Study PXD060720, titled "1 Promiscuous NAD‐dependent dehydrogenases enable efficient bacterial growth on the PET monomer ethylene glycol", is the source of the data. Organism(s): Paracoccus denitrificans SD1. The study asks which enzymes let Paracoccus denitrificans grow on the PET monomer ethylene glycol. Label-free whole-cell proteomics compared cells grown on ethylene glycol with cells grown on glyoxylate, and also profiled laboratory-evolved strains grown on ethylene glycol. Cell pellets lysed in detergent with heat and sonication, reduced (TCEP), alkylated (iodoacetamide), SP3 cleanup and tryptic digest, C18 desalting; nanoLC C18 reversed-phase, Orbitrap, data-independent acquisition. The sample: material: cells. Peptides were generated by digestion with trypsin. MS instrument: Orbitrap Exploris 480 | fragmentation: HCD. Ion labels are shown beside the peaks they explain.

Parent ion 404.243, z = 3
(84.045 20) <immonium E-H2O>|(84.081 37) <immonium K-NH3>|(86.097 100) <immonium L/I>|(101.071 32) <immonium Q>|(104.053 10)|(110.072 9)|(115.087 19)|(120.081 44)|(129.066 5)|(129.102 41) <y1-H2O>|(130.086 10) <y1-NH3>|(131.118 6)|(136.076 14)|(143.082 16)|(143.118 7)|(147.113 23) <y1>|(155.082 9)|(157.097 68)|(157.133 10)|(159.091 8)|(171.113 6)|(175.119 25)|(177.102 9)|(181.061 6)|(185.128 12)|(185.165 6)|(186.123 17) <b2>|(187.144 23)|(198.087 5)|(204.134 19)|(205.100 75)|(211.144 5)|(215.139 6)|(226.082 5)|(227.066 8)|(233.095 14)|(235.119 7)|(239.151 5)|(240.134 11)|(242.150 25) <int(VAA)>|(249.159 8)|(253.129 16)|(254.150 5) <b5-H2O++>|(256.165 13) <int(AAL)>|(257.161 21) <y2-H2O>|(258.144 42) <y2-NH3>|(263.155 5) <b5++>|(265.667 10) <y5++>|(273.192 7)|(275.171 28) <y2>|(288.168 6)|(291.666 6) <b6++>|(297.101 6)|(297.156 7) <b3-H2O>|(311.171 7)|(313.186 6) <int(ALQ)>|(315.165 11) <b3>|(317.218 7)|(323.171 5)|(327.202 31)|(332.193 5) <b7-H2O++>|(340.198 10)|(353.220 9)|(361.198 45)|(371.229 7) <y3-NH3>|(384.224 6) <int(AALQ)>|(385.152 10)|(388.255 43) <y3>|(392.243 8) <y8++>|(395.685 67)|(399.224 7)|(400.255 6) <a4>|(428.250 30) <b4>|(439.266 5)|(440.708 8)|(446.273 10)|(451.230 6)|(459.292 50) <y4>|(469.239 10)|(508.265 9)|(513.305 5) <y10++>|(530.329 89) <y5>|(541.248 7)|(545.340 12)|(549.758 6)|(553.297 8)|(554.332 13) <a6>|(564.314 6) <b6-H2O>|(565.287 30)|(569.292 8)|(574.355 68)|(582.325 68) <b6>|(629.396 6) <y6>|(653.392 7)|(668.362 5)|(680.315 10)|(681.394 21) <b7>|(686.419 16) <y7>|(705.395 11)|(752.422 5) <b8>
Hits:
* GKELPGVAALQK, 99%
Mods: none
Bond coverage: 10 of 11
Measured neutral mass: 1209.707 Da